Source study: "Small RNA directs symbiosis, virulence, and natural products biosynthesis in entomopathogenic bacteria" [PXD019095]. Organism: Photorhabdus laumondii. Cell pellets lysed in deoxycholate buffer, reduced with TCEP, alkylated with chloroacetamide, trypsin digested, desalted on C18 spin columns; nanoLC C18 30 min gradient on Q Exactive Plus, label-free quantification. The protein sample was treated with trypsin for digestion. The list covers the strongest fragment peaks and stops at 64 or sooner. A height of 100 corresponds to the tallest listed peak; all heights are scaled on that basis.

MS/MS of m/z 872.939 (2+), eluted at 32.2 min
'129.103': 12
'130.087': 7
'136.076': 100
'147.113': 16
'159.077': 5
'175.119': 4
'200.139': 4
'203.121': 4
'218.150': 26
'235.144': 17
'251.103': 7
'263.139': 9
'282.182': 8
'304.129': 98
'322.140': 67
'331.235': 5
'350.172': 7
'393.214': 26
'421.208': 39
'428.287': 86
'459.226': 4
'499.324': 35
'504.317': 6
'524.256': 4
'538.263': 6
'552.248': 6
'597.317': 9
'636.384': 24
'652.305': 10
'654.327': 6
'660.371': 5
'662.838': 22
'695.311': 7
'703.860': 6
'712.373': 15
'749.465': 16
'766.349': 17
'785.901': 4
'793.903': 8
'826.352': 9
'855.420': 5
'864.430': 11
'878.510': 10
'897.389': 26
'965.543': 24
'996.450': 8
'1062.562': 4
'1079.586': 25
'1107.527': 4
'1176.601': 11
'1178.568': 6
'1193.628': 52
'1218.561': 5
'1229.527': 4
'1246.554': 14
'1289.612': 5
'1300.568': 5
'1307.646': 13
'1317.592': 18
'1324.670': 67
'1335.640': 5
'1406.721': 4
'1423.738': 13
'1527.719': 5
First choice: ASYVMNNSELHAPLAK, 0.99
Bonds covered: 14 of 15 | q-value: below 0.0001 | Protein: serine-type D-Ala-D-Ala carboxypeptidase (dacA, A0A6L9JNS6)
Identified fragments:
- y1-H2O, 129.103
- y1-NH3, 130.087
- imm Y, 136.076
- y1, 147.113
- b2, 159.077
- y2-H2O, 200.139
- y2, 218.150
- int. YV-CO, 235.144
- int. SY, 251.103
- int. YV, 263.139
- int. APL, 282.182
- b3-H2O, 304.129
- b3, 322.140
- y3, 331.235
- int. SYV, 350.172
- a4, 393.214
- b4, 421.208
- y4, 428.287
- y5, 499.324
- a5, 524.256
- b5, 552.248
- y11 2+, 597.317
- y6, 636.384
- y12-NH3 2+, 654.327
- y12 2+, 662.838
- y13-NH3 2+, 703.860
- y13 2+, 712.373
- y7, 749.465
- y14 2+, 793.903
- p-NH3 2+, 864.430
- y8, 878.510
- y9, 965.543
- y10-NH3, 1062.562
- y10, 1079.586
- y11-NH3, 1176.601
- y11, 1193.628
- a11, 1218.561
- b11-NH3, 1229.527
- b11, 1246.554
- a12, 1289.612
- b12-NH3, 1300.568
- y12-NH3, 1307.646
- b12, 1317.592
- y12, 1324.670
- y13-NH3, 1406.721
- y13, 1423.738
- b14, 1527.719